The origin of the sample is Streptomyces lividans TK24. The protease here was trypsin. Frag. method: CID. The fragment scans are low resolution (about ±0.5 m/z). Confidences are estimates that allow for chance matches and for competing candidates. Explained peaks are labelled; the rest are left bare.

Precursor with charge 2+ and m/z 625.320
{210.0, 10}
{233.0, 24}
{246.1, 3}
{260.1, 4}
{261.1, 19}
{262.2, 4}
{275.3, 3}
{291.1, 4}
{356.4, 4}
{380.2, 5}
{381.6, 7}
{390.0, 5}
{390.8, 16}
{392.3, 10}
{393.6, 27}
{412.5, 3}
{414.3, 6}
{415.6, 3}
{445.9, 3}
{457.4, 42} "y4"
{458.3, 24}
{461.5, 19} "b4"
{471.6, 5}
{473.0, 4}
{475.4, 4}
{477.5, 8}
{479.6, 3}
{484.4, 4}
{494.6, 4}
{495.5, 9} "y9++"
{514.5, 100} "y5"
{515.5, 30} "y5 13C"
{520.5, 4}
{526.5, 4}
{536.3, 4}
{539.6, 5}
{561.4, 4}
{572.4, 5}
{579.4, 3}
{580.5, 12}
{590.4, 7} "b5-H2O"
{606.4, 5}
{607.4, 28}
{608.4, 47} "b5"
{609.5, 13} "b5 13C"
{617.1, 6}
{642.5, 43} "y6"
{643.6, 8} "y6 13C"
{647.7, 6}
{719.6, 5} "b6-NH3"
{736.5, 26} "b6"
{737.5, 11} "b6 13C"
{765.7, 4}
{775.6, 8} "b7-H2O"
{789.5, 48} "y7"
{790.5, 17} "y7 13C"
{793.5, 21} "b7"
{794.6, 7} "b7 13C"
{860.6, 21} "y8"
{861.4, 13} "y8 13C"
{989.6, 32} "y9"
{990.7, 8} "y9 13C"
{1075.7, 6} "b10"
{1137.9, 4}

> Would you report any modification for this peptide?
None.

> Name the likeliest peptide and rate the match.
LFEAFQGPNAR
Estimated confidence: 0.99

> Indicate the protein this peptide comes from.
Secreted protein (SLIV_37195, A0ABM5RDN7), residues 243 to 253.

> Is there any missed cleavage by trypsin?
No.

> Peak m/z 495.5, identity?
m/z 495.5 corresponds to y9++, i.e. the last 9 residues (EAFQGPNAR), charge 2+.

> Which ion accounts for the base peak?
At m/z 514.5 the ion is y5, which denotes the last 5 residues (GPNAR), charge 1+.